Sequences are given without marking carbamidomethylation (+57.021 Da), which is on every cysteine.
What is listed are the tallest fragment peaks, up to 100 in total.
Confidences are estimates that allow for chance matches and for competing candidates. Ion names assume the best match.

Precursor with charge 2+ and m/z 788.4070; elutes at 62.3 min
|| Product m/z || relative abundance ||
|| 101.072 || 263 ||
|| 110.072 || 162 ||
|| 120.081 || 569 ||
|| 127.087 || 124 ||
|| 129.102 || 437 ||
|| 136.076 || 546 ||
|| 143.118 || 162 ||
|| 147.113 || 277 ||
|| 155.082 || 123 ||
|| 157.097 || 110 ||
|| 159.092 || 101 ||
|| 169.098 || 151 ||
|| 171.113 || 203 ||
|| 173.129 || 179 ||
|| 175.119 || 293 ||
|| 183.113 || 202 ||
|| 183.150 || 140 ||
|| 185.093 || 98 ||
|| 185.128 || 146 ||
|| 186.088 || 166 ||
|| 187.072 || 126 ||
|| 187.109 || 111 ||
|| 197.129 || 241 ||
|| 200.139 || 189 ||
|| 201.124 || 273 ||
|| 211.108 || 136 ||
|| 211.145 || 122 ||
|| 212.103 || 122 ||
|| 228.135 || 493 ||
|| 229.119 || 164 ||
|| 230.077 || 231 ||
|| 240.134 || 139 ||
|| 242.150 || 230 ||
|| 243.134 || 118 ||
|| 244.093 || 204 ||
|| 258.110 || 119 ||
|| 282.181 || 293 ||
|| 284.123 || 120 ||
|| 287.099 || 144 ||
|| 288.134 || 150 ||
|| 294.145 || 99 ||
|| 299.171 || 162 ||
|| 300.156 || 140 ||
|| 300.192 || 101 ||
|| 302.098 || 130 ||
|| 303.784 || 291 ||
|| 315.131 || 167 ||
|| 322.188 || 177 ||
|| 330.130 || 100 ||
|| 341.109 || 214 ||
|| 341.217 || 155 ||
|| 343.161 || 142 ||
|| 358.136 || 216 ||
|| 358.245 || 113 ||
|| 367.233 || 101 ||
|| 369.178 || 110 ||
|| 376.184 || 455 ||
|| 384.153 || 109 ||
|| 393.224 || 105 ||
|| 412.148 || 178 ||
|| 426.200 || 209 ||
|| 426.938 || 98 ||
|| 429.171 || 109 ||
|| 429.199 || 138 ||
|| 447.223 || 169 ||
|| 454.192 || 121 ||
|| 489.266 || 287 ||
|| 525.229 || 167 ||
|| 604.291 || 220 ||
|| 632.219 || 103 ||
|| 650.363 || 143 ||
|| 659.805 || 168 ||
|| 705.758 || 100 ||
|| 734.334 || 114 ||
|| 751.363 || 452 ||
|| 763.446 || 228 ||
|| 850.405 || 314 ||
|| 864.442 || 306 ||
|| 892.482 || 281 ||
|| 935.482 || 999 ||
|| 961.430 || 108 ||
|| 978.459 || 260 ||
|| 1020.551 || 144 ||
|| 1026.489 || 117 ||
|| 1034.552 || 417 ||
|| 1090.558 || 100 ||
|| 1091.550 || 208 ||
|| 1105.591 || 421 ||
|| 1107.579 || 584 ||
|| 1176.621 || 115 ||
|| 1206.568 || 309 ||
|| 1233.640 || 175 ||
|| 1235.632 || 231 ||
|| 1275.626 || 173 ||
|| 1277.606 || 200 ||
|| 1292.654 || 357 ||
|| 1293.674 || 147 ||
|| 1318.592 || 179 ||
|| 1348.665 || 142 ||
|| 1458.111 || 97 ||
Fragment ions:
- y1 +K, 147.113
- y3 +ND, 376.184
- y4 +I, 489.266
- y5 +D, 604.291
- y6 +F, 751.363
- y7 +I, 864.442
- y8 +A, 935.482
- y9 +V, 1034.552
- y10 +A, 1105.591
- y11 +A, 1176.621
- y12 +G, 1233.640
- y13 +D, 1348.665
- b2 +LN, 228.135
- b3 +D, 343.161
- y1-H2O, 129.102
- y6-NH3, 734.334
- b2-NH3, 211.108
- b5-NH3, 454.192
- b6-NH3, 525.229
- a2, 200.139
- AAV internal, 242.150
- DGA internal, 244.093
- NDG internal, 287.099
- GAAV internal, 299.171
- DGAA internal, 315.131
- NDGA internal, 358.136
- AIFD internal, 447.223
- imm. F, 120.081
Peptide call: LNDGAAVAIFDINDK
Probability: 99%
Not ruled out: -
Formula: C69H110N18O24; Precursor mass error: +3.4 ppm; Explained intensity: 38%; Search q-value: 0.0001; Protein: Uncharacterized protein LOC116291665 (LOC116291665, A0A6P8HQ10); Position in protein: 42-56; Observed mass: 1574.799 Da; Order taken from the database: L1-N2, N13-D14

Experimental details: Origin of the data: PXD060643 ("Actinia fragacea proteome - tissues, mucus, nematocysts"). The analysed material came from Actinia fragacea. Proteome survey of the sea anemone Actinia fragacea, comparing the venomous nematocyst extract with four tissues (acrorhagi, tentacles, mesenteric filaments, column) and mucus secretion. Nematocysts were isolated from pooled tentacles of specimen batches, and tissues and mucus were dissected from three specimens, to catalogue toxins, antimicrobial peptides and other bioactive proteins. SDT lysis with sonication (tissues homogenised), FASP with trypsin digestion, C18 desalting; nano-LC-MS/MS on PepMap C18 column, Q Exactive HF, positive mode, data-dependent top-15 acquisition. Experimental condition: extract: SDT buffer protein extract, trypsin digest. The sample was digested using trypsin. The fragmentation method was HCD, and the measurements were made on Q Exactive HF.